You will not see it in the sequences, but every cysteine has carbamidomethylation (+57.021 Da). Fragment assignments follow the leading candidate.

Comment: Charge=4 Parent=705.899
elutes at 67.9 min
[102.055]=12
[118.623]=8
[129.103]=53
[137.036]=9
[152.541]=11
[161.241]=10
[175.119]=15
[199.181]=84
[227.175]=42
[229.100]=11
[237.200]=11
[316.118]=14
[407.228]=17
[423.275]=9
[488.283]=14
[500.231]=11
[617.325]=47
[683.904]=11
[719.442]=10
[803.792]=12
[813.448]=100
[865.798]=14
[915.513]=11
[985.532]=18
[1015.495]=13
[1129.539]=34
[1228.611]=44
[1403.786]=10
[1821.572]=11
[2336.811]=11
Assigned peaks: y1 at 175.12, y4 at 488.28, y5 at 617.33, y7 at 813.45, y7²⁺ at 407.23, y9 at 1015.50, y10 at 1129.54, y11 at 1228.61, b2 at 227.18, a2 at 199.18, immonium E at 102.06
Best hit: ILADEALKLGILDKVVNSDPVEEAIR (0.90)
Formula: C125H214N32O41
Theoretical neutral mass: 2819.5644 Da
Bond coverage: 8 of 25
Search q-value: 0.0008
Protein match: Peroxisomal bifunctional enzyme (EHHADH, Q08426)
Organism: Homo sapiens
Residues whose order the peaks leave open: A3-V15, S18-D19, P20-V21, E23-I25

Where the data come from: Source species: Homo sapiens. Conditions of this sample: run type: fraction series; material: kidney cortex biopsy, pooled; fraction: gel slice 10. Cleaved with trypsin. What were the spectra measured on? Q Exactive HF.